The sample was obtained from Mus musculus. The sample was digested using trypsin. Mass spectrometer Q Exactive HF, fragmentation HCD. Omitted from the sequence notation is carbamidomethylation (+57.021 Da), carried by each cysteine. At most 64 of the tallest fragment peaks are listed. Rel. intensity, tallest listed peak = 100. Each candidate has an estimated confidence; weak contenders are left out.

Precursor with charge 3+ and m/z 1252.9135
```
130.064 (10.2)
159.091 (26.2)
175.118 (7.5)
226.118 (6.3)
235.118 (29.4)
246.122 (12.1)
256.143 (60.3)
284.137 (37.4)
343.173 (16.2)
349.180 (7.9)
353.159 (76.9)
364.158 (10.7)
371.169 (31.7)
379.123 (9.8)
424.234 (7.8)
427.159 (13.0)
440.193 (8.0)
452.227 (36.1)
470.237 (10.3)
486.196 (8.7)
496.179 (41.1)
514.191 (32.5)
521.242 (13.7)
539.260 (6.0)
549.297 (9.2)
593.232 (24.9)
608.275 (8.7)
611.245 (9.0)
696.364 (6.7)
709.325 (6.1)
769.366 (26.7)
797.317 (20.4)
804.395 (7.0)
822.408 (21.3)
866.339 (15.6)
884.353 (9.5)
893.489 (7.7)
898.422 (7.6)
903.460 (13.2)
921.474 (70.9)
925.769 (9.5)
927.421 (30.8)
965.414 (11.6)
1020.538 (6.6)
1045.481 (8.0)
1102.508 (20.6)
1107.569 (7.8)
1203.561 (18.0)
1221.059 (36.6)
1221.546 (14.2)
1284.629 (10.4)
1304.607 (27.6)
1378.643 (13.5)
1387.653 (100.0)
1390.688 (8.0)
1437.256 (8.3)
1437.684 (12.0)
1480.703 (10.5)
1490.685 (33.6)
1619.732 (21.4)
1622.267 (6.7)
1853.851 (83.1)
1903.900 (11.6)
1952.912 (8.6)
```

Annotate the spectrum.
175.118: y1 +R, 349.180: y3 +SS, 549.297: y5 +SL, 898.422: y8 +EGY, 1045.481: y9 +F, 1102.508: y10 +G, 1203.561: y11 +T, 1304.607: y12 +T, 1490.685: y13 +W, 1619.732: y14 +E, 1853.851: y16 +PH, 927.421: y16(2+), 1952.912: y17 +V, 1387.653: y25(2+), 1480.703: y27(2+) +SV, 1622.267: y29(2+) +PW, 427.159: b3 +(-17.03)-QEW, 514.191: b4 +S, 611.245: b5 +P, 797.317: b6 +W, 884.353: b7 +S, 1903.900: b17, 1378.643: y25-H2O(2+), 496.179: b4-H2O, 593.232: b5-H2O, 866.339: b7-H2O, 965.414: b8-H2O, 486.196: a4, 226.118: PQ internal, 235.118: PH internal, 256.143: PW-CO internal, 284.137: PW internal, 353.159: WSP-H2O internal, 364.158: PHE internal, 371.169: WSP internal, 470.237: PWSV internal, 521.242: PQTGH internal, 608.275: PQTGHS internal, 159.091: Imm-W

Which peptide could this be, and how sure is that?
(-17.03)-QEWSPWSVPQTGHSTLVPHEWTTGFEGYSLSSR (prob. 99%)